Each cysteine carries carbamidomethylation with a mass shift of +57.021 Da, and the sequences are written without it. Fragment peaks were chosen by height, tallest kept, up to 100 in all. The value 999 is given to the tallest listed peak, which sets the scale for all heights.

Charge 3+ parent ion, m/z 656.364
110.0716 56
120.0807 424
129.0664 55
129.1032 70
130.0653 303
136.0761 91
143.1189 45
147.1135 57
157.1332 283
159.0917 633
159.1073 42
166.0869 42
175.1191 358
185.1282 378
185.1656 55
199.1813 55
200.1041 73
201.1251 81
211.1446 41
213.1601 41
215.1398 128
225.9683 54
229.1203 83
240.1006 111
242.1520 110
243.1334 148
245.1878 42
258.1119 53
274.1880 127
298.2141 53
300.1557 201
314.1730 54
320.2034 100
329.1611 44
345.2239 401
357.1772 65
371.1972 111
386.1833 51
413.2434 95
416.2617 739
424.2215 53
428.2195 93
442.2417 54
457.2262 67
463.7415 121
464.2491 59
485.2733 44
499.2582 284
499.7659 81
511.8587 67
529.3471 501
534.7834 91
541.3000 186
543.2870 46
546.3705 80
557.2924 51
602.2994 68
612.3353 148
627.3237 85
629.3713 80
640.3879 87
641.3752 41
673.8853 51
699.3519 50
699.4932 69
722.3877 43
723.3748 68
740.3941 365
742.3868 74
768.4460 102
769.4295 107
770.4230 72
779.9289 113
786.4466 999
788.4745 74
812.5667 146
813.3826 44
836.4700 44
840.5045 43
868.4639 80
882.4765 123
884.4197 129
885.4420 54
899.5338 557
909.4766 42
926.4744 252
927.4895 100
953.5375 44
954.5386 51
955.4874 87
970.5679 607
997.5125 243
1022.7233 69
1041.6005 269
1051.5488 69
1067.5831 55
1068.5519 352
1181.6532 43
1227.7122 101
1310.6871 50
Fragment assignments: 175.1191 y1 +R; 274.1880 y2 +V; 345.2239 y3 +A; 416.2617 y4 +A; 529.3471 y5 +L; 786.4466 y7 +EQ; 899.5338 y8 +L; 970.5679 y9 +A; 1041.6005 y10 +A; 927.4895 y17(2+); 185.1282 b2 +IA; 300.1557 b3 +D; 413.2434 b4 +L; 541.3000 b5 +Q; 612.3353 b6 +A; 740.3941 b7 +Q; 926.4744 b8 +W; 997.5125 b9 +A; 1068.5519 b10 +A; 1310.6871 b12 +LE; 768.4460 y7-18; 769.4295 y7-17; 953.5375 y9-17; 722.3877 b7-18; 723.3748 b7-17; 157.1332 a2; 200.1041 int QA; 201.1251 int DL-28; 215.1398 int LE-28; 229.1203 int DL; 242.1520 int LQ; 243.1334 int LE; 314.1730 int ALE; 329.1611 int WAA; 357.1772 int DLQ; 386.1833 int AQW; 159.0917 immonium W; 954.5386 y9-17 13C
Likeliest peptide: IADLQAQWAALEQLAAVR
Posterior probability: 0.99
PTMs: none; Formula: C88H143N25O26; Monoisotopic mass: 1966.0636 Da; Explained intensity: 64%; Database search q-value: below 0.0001; Neutral mass: 1966.070 Da

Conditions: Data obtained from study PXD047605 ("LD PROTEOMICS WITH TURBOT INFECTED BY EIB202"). The sample was obtained from Scophthalmus maximus. Experimental condition: material: liver lipid droplets; time: 48 hours post-injection; treatment: PBS injection (control). The sample was digested using trypsin. Spectra were acquired by HCD fragmentation; the instrument was Q Exactive HF.